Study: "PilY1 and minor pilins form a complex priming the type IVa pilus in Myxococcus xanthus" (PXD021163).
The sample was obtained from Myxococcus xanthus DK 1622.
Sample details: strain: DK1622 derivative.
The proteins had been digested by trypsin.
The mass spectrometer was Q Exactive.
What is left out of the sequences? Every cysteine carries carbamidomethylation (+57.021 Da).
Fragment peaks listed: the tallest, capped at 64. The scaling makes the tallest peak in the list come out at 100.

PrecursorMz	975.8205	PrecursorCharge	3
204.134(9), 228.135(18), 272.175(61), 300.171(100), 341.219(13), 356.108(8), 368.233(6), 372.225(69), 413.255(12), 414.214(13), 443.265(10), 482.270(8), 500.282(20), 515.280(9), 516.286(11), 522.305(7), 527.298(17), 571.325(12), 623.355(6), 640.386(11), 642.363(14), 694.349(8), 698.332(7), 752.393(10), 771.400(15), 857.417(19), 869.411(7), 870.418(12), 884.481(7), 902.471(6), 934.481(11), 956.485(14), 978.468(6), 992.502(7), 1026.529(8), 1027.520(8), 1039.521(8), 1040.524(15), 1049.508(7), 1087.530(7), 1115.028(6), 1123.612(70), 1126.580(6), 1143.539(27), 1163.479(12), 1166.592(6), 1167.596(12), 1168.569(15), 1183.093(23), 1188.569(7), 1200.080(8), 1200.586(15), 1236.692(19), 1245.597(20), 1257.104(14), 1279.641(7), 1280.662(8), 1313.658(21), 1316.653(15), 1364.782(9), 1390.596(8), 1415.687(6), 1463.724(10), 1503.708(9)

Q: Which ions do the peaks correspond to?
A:
y2 +GK 204.13
y4 +PA 372.23
y5 +A 443.27
y6 +G 500.28
y7 +A 571.33
y8 +A 642.36
y9 +E 771.40
y10 +L 884.48
y13 +PAA 1123.61
y14 +L 1236.69
y15 +K 1364.78
y20^2+ 934.48
y22^2+ +DD 1049.51
y23^2+ +M 1115.03
y24^2+ +G 1143.54
y25^2+ +L 1200.08
y26^2+ +N 1257.10
y27^2+ +I 1313.66
b2 +LW 300.17
b3 +I 413.26
b4 +N 527.30
b5 +L 640.39
b5-NH3 623.36
a2 272.18
int. IN 228.14
int. INL 341.22
int. WIN 414.21
y25^2+ isotope 1200.59

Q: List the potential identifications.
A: LWINLGMDDGMDEAKLPAALEAAGAPAGK, probability 0.99

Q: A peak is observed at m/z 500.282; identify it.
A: The ion at m/z 500.282 is y6, corresponding to the last 6 residues (GAPAGK), charge 1+.

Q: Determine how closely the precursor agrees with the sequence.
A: The deviation from the calculated m/z of 975.8210 is -0.5 ppm.